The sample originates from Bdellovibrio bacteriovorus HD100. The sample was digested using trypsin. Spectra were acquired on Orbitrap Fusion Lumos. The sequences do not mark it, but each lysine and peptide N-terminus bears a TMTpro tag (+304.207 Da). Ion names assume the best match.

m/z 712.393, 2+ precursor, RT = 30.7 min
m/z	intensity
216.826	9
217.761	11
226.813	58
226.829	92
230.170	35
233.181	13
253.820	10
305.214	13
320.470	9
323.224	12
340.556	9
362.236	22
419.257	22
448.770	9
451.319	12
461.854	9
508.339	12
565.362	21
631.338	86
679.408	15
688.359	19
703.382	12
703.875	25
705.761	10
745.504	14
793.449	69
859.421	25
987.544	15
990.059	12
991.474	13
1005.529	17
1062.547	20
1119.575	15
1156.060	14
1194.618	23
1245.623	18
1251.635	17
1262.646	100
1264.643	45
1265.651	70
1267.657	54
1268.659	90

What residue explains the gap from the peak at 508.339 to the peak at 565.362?
Gap of 57.023 observed, consistent with residue mass 57.021 for glycine (G).

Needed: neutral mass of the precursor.
It is 1422.771 Da, since (m/z − 1.00728) × 2 gives that value.

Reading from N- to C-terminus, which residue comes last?
It is lysine (K).

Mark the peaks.
mz,ion
451.319,y1
508.339,y2
565.362,y3
679.408,y4
793.449,y6
1005.529,y8
1062.547,y9
362.236,b1
419.257,b2
631.338,b4
688.359,b5
859.421,b7
703.382,parent-H2O(2+)
703.875,parent-NH3(2+)
305.214,tag ion

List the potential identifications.
GGPDGGNGGK - 99%

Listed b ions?
b1, b2, b4, b5 and b7.

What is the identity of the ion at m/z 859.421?
Ion b7 is the peak at m/z 859.421: the first 7 residues (GGPDGGN), charge 1+.

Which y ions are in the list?
y1, y2, y3, y4, y6, y8 and y9.